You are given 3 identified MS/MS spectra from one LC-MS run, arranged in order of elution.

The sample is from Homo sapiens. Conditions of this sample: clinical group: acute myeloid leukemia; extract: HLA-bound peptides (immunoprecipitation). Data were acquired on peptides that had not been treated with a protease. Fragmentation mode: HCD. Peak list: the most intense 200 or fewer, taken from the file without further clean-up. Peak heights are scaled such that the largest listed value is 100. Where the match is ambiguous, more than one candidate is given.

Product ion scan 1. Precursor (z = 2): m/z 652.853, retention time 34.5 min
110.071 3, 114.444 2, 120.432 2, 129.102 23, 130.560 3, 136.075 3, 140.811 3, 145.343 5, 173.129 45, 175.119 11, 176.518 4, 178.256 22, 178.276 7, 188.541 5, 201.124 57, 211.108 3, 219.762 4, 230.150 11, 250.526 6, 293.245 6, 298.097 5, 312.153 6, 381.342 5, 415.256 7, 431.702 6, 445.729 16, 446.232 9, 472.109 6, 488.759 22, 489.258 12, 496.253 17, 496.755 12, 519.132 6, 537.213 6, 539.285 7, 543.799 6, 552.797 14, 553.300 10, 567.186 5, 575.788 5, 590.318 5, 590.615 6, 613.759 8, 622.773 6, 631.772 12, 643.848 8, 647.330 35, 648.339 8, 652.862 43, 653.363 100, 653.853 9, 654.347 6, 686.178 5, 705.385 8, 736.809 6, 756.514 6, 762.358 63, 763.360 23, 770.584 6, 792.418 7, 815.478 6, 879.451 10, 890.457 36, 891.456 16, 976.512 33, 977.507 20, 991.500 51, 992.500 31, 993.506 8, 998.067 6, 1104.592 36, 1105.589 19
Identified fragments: 175.119 y_1; 647.330 y_6; 762.358 y_7; 890.457 y_8; 445.729 y_8(2+); 991.500 y_9; 496.253 y_9(2+); 1104.592 y_10; 552.797 y_10(2+); 201.124 b_2; 415.256 b_4; 173.129 a_2; 643.848 p-H2O(2+); 230.150 internal TK; 446.232 y_8(2+)+i; 496.755 y_9(2+)+i; 553.300 y_10(2+)+i; 648.339 y_6+i; 763.360 y_7+i; 891.456 y_8+i; 992.500 y_9+i; 993.506 y_9+2i; 1105.589 y_10+i
Candidate peptides:
  TVITKDGGMVQR: 99%
Theoretical neutral mass: 1303.6918 Da
Protein: Protein CLEC16A (CLEC16A, Q2KHT3)

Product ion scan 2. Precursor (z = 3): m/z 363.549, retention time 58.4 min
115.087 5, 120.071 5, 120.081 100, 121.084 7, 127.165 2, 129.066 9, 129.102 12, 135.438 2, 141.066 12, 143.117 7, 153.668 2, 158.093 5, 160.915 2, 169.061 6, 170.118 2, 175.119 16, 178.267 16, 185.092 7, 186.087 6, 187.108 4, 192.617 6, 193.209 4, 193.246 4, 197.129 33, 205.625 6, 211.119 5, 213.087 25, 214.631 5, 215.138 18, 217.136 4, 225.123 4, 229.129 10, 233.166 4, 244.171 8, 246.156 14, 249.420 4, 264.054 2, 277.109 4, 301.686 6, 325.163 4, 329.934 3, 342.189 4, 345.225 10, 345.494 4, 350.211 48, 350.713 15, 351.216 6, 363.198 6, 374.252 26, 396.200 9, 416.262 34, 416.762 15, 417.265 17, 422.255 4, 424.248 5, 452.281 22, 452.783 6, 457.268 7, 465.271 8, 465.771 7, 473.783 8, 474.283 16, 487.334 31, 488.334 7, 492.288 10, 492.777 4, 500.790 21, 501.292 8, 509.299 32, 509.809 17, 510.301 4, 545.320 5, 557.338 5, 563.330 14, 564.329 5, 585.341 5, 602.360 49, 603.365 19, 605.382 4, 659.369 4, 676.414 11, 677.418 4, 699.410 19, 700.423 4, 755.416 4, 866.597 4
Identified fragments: 246.156 y_2; 416.262 y_4; 563.330 y_5; 676.414 y_6; 452.281 y_8(2+); 509.299 y_9(2+); 186.087 b_2; 500.790 y_9-NH3(2+); 169.061 b_2-NH3; 396.200 b_4-NH3; 158.093 a_2; 229.129 a_3; 342.189 internal NAR; 474.283 internal RLFG; 120.081 F immonium; 121.084 F immonium+i; 417.265 y_4+i; 452.783 y_8(2+)+i; 501.292 y_9-NH3(2+)+i; 564.329 y_5+i; 677.418 y_6+i
Candidate peptides:
  ANARLFGIRA: 99%
Theoretical neutral mass: 1087.6251 Da
Protein: Large ribosomal subunit protein eL13 (RPL13, P26373)
Likely interfering peptide: EIFPDIKAR, 3+, precursor 363.54. Ions: 175.119 y_1; 374.252 y_3; 487.334 y_4; 602.360 y_5; 699.410 y_6

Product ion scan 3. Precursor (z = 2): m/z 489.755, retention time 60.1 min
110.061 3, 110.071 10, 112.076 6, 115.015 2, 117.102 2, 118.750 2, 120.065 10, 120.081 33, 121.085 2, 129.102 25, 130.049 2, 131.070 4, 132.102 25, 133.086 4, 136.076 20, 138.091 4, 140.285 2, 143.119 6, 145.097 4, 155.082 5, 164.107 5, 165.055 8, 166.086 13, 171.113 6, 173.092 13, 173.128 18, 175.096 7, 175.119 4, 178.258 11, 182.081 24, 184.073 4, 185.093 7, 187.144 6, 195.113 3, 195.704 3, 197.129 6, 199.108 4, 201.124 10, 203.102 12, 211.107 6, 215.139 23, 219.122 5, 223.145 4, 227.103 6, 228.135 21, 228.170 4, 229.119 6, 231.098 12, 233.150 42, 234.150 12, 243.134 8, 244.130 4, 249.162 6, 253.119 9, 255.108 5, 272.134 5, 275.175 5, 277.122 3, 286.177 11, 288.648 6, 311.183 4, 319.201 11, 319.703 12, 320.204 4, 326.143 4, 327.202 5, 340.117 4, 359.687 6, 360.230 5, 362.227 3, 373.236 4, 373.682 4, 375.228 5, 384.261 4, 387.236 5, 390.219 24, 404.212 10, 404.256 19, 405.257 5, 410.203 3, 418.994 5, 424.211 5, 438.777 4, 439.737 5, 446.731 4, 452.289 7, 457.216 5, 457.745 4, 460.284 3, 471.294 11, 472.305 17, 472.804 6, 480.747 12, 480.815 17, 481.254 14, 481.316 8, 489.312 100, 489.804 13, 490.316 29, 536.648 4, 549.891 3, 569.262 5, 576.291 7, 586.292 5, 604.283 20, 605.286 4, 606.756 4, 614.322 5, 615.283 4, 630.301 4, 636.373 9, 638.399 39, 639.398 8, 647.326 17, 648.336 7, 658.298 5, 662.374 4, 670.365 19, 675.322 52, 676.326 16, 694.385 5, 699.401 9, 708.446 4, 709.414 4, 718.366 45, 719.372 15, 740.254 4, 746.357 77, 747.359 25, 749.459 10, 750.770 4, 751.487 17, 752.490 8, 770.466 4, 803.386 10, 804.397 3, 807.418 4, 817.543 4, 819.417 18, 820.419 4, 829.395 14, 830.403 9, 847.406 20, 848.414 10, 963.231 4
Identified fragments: 132.102 y_1; 233.150 y_2; 375.228 y_4; 272.134 b_2; 457.216 b_4; 604.283 b_5; 675.322 b_6; 746.357 b_7; 373.682 b_7(2+); 847.406 b_8; 424.211 b_8(2+); 215.139 y_2-H2O; 286.177 y_3-H2O; 255.108 b_2-NH3; 658.298 b_6-NH3; 829.395 b_8-H2O; 576.291 a_5; 647.326 a_6; 718.366 a_7; 819.417 a_8; 480.747 p-H2O(2+); 244.130 internal AAT; 120.081 F immonium; 121.085 F immonium+i; 605.286 b_5+i; 676.326 b_6+i; 719.372 a_7+i; 747.359 b_7+i; 820.419 a_8+i; 830.403 b_8-H2O+i; 848.414 b_8+i
Candidate peptides:
  DRQGFAATL: 99%
Theoretical neutral mass: 977.4930 Da
Protein: Ceramide glucosyltransferase (UGCG, Q16739)